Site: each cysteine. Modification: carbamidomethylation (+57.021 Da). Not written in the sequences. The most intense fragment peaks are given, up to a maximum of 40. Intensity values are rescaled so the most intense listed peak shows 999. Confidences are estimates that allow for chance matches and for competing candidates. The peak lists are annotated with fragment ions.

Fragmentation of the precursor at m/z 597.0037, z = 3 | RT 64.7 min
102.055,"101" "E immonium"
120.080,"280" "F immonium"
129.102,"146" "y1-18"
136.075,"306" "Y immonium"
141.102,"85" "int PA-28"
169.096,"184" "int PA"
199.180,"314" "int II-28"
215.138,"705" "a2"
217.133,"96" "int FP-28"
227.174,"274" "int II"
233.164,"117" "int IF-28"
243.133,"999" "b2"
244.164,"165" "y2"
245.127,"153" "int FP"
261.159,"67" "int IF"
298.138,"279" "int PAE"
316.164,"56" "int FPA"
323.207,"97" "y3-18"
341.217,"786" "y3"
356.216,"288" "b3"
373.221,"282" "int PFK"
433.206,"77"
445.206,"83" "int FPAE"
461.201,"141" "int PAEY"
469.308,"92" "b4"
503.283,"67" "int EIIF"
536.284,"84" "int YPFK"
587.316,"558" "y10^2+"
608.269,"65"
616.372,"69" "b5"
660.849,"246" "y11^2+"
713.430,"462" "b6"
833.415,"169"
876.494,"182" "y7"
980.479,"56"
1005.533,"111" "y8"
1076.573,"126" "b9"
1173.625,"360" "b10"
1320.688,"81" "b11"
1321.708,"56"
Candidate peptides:
#1 IEIIFPAEYPFKPPK 99%
Mods: none
Chemical formula: C90H133N17O21
Theoretical neutral mass: 1787.9862 Da
Precursor mass error: +1.7 ppm
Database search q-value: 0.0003

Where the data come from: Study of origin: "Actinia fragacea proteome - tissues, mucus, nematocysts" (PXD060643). Taxon: Actinia fragacea. The sample: extract: SDT buffer protein extract, trypsin digest. The peptides result from digestion with trypsin. Spectra were acquired on Q Exactive HF.